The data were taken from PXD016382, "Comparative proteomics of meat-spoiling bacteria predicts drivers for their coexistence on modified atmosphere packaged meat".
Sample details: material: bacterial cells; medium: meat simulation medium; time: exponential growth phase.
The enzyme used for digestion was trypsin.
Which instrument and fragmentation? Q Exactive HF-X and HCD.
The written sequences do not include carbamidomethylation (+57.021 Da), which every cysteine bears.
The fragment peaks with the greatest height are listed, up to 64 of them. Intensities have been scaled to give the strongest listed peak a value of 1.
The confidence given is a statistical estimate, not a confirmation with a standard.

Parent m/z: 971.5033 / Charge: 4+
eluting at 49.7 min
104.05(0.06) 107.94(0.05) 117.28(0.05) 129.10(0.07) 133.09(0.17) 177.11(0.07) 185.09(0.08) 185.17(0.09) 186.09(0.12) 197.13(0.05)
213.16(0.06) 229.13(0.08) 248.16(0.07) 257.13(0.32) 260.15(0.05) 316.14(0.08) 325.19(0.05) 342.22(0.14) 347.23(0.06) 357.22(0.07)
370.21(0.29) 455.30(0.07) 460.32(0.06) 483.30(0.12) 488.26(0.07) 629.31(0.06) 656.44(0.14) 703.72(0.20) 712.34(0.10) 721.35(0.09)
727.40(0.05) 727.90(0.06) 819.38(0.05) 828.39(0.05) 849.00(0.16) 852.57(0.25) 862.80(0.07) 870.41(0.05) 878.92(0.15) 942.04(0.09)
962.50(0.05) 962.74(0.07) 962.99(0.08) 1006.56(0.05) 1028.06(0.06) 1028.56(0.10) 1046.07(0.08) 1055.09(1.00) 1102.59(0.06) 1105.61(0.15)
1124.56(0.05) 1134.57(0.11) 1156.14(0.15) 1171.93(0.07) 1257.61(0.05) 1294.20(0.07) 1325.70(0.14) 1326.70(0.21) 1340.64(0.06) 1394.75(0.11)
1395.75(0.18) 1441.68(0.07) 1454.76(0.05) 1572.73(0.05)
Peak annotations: [(248.16, "y2"), (347.23, "y3"), (460.32, "y4"), (656.44, "y6"), (852.57, "y8"), (849.00, "y16++"), (942.04, "y18++"), (1006.56, "y19++"), (1055.09, "y20++"), (703.72, "y20+++"), (1105.61, "y21++"), (1156.14, "y22++"), (1171.93, "y33+++"), (186.09, "b3"), (257.13, "b4"), (370.21, "b5"), (483.30, "b6"), (1124.56, "b12"), (1340.64, "b14"), (1441.68, "b15"), (721.35, "b15++"), (1572.73, "b16"), (129.10, "y1-H2O"), (1046.07, "y20-H2O++"), (712.34, "b15-H2O++"), (828.39, "b17-H2O++"), (878.92, "b18-H2O++"), (229.13, "a4"), (342.22, "a5"), (455.30, "a6"), (185.17, "internal-VI-CO"), (197.13, "internal-VP"), (213.16, "internal-VI"), (104.05, "immonium M")]
Top candidate: GGAAIIFADHGNSETMTTPEGEPHTAHTTVPVPVIVTK
Posterior probability: 90%
Chemical formula: C170H268N46O56S | Theoretical neutral mass: 3881.9258 Da | Observed mass: 3881.984 Da | Order not shown by the fragments: G1-A3, F7-N12, S13-E14, G21-E22, P23-V30, P31-V32, P33-V34, T37-K38